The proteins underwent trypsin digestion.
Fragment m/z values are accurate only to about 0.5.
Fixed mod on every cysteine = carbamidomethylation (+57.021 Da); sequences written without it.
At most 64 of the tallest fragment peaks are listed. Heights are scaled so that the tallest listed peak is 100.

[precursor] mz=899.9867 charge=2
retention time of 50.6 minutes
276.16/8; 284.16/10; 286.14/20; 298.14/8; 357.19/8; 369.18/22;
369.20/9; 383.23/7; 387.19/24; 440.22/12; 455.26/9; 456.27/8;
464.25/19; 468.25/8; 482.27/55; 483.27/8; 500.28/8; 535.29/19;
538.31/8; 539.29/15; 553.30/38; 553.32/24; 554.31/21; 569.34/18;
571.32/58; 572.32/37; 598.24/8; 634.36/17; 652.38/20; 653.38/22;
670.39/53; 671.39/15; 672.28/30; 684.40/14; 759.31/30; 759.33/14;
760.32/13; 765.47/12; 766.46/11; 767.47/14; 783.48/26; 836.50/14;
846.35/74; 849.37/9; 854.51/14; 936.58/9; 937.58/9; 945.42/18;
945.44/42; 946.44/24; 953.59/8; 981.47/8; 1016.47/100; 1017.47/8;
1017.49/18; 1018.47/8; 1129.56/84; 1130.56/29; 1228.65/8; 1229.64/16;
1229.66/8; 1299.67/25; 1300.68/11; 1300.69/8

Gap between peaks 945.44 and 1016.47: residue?
Taking the difference yields 71.03, in agreement with alanine (A), residue mass 71.04.

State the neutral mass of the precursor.
The neutral mass is 1797.959 Da, from (m/z − 1.00728) × 2.

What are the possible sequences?
TIATLAVIAVSSGYYNR - 99%

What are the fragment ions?
* 672.28 = y(5)
* 759.31 = y(6)
* 846.35 = y(7)
* 945.44 = y(8)
* 1016.47 = y(9)
* 1129.56 = y(10)
* 1228.65 = y(11)
* 1299.67 = y(12)
* 849.37 = y(16)²⁺
* 286.14 = b(3)
* 387.19 = b(4)
* 500.28 = b(5)
* 571.32 = b(6)
* 670.39 = b(7)
* 783.48 = b(8)
* 854.51 = b(9)
* 953.59 = b(10)
* 598.24 = y(4)-NH3
* 369.18 = b(4)-H2O
* 482.27 = b(5)-H2O
* 553.30 = b(6)-H2O
* 652.38 = b(7)-H2O
* 765.47 = b(8)-H2O
* 836.50 = b(9)-H2O
* 671.39 = b(7) 13C
* 946.44 = y(8) 13C
* 1017.47 = y(9) 13C
* 1130.56 = y(10) 13C
* 1300.68 = y(12) 13C

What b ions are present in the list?
b3, b4, b5, b6, b7, b8, b9 and b10.

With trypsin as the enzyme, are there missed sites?
Zero.

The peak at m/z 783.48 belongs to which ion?
Peak at m/z 783.48, assigned b(8): the first 8 residues (TIATLAVI), charge 1+.